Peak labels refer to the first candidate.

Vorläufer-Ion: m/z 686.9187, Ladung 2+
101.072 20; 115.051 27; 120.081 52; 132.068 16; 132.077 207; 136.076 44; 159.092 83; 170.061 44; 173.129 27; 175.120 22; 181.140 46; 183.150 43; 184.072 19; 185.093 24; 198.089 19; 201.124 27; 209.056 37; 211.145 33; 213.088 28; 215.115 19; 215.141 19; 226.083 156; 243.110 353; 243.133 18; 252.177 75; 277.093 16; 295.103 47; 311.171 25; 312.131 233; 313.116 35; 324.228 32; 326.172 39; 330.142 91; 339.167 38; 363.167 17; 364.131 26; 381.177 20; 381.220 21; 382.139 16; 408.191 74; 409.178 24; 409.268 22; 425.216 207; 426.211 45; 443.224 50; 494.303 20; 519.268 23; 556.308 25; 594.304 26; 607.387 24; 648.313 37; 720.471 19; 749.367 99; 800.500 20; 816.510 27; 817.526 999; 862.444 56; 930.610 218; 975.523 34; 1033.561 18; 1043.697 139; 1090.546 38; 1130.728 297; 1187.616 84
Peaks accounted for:
101.072,imm. Q
173.129,SL-CO internal
181.140,y1
183.150,IP-CO internal
201.124,SL internal
211.145,IP internal
215.115,a2
215.141,LE-CO internal
226.083,b2-NH3
243.110,b2
243.133,LE internal
252.177,y2
312.131,b3-H2O
313.116,b3-NH3
324.228,LIP internal
330.142,b3
381.220,y3
409.268,y7++
425.216,b4-H2O
443.224,b4
494.303,y4
556.308,b5
607.387,y5
720.471,y6
800.500,y7-NH3
817.526,y7
930.610,y8
1043.697,y9
1130.728,y10
Ranking: {"NQSLIPLLLEAR[Label:13C(6)]": "secure"}
Error: +3.4 ppm | Measured neutral mass: 1371.823 Da | Stretches of unproven order: N1-Q2

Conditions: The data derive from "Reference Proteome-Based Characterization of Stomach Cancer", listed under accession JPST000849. The material is from Homo sapiens. The sample: strain: SNU-16; material: cells; health: stomach cancer; fraction: fraction 6. Protease used: trypsin. Acquisition: HCD on Q Exactive.